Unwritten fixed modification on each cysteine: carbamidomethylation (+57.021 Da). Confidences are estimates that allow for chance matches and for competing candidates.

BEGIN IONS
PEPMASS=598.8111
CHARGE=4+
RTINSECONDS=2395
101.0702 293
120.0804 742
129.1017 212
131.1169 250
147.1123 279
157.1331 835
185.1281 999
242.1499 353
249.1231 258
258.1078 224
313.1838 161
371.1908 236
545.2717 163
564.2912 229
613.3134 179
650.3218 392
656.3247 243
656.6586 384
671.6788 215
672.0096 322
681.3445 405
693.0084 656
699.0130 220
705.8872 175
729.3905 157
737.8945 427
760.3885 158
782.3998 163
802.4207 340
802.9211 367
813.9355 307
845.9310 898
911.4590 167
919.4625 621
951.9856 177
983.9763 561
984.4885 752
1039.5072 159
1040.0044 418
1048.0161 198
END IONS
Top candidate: LALQEFSELNERM(ox)AELRAQK
Confidence in the match: 0.99
Modifications: oxidation on M13
Monoisotopic mass: 2391.2216 Da
Precursor mass error: -2.7 ppm
Bonds covered: 10 of 19
Taxon: Homo sapiens
Precursor neutral mass: 2391.215 Da
Stretches of unproven order: N10-Q19
Explained peaks: 101.0702 = immonium Q, 120.0804 = immonium F, 129.1017 = y1-H2O, 147.1123 = y1, 157.1331 = a2, 185.1281 = b2, 242.1499 = int. LQ, 258.1078 = int. QE, 371.1908 = int. LQE, 564.2912 = y14^3+, 613.3134 = y15^3+, 656.3247 = y16^3+, 656.6586 = y16^3+ isotope, 681.3445 = y11^2+, 699.0130 = y17^3+, 729.3905 = y12-NH3^2+, 737.8945 = y12^2+, 760.3885 = y19^3+, 802.4207 = y13^2+, 802.9211 = y13^2+ isotope, 813.9355 = y14-CH4SO^2+, 845.9310 = y14^2+, 919.4625 = y15^2+, 951.9856 = y16-CH4SO^2+, 983.9763 = y16^2+, 1039.5072 = y17-NH3^2+, 1048.0161 = y17^2+

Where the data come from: Sample from Homo sapiens. The sample was digested using trypsin. How were the ions fragmented? By HCD.